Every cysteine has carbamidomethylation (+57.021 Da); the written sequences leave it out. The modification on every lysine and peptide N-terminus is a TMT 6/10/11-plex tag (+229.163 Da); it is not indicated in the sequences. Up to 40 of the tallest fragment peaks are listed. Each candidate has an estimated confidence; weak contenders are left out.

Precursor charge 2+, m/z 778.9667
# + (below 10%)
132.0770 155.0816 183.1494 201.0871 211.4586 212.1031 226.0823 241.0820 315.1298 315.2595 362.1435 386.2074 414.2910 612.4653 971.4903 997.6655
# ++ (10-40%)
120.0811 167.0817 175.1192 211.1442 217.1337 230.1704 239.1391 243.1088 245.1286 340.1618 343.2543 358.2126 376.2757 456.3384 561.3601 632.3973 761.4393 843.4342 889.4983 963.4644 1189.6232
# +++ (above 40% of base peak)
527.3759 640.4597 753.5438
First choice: ILALLPFLNQEG
Confidence in the match: 0.99
Modified residues: only the fixed ones | Elemental formula: C71[13C]4H122N15[15N]O19 | Calculated mass: 1555.9177 Da | Error: +0.8 ppm | Backbone bonds with an ion: 6 of 11 | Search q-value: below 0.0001 | Source protein: Small ribosomal subunit protein bS18 (rpsR, Q31P66) | Residues: 60-71 | Precursor neutral mass: 1555.919 Da | Residues the ladder does not order: P6-F7, L8-G12
Interpreted peaks:
ion	m/z
b1	343.25
b2	456.34
b3	527.38
b4	640.46
b5	753.54
b7	997.67
y3-H2O	315.13
a1	315.26
a4	612.47
LP-CO internal	183.15
LP internal	211.14
PF-CO internal	217.13
NQ internal	243.11
PF internal	245.13
LPF internal	358.21
immonium F	120.08
whole tag	230.17

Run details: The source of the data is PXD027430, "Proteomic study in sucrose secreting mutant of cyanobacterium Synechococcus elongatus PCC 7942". In terms of species, the sample is from Synechococcus elongatus PCC 7942 = FACHB-805. Sample conditions: strain: PCC 7942. Protease used: trypsin. For these measurements the instrument was Q Exactive HF.